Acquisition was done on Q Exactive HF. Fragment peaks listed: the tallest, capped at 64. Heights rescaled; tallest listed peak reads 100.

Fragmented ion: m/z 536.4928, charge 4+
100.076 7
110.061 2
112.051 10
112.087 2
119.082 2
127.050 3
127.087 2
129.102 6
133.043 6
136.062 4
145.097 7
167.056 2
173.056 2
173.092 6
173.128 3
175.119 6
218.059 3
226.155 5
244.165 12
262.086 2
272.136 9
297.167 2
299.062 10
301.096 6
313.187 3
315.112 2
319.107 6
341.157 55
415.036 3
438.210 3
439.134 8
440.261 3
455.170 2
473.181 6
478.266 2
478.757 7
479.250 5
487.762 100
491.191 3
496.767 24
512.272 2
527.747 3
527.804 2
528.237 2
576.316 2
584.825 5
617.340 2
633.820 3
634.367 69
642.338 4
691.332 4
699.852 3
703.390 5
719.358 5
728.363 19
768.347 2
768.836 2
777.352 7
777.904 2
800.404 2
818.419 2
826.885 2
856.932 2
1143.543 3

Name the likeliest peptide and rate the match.
ATC(cam)GTVGDDNEEAKRKS(ph)PK - 99%

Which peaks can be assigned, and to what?
imm R-NH3 (112.087); y1-H2O (129.102); imm C(cam) (133.043); a2 (145.097); b2 (173.092); y2-H2O (226.155); y2 (244.165); y3-H3PO4 (313.187); b3-H2O (315.112); b5-H2O (473.181); b5 (491.191); y8++ (512.272); y9-H3PO4++ (527.804); y10-H3PO4++ (584.825); y10++ (633.820); y11-H3PO4++ (642.338); y11++ (691.332); y12-H3PO4++ (699.852); y13-H3PO4++ (728.363); y13-H2O++ (768.347); y13-NH3++ (768.836); y13++ (777.352); y14-H3PO4++ (777.904); y14++ (826.885); y16-H3PO4++ (856.932)

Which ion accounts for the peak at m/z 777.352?
What appears at m/z 777.352 is y13++, namely the last 13 residues (GDDNEEAKRKSPK), charge 2+.